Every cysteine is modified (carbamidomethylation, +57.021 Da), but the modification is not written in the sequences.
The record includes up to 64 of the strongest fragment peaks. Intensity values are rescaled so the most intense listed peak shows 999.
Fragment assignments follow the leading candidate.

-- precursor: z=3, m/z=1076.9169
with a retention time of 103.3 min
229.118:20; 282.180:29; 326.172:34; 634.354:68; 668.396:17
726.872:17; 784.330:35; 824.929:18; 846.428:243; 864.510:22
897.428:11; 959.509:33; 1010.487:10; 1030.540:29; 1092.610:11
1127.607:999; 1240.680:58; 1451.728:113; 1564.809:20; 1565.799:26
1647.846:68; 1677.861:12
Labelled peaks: 229.118 b2, 282.180 int. LPA, 326.172 b3, 634.354 y6, 668.396 y13-H2O^2+, 846.428 y8, 959.509 y9, 1030.540 y10, 1092.610 b10, 1127.607 y11, 1240.680 y12, 1647.846 b15
Best match: EVPVPESIKLPVDEDLDLLPALPDSIATSR
How sure: 90%
Modified residues: none
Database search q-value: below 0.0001
Protein: Involucrin repeat protein (SMACR_04816, A0A8S8ZXQ8)
Order taken from the database: E1-V2, V4-L10, P11-D15, L16-L18, P23-D24, S25-R30

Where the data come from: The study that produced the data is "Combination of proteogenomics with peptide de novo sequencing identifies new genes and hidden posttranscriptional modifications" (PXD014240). organism=Sordaria macrospora. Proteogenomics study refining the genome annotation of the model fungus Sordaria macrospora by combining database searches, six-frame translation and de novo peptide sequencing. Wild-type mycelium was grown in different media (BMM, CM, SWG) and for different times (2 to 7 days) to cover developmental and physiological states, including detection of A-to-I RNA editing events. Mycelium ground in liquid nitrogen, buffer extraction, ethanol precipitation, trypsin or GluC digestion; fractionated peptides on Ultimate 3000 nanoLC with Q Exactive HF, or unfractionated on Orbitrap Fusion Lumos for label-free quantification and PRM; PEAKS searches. Recorded for this sample: strain: R19027 (wild type); genotype: wild type; genome: PRJNA391581; material: mycelium; time: 7 days; medium: BMM liquid medium; method: trypsin digestion, pH 8. Enzymatic digestion was performed using trypsin.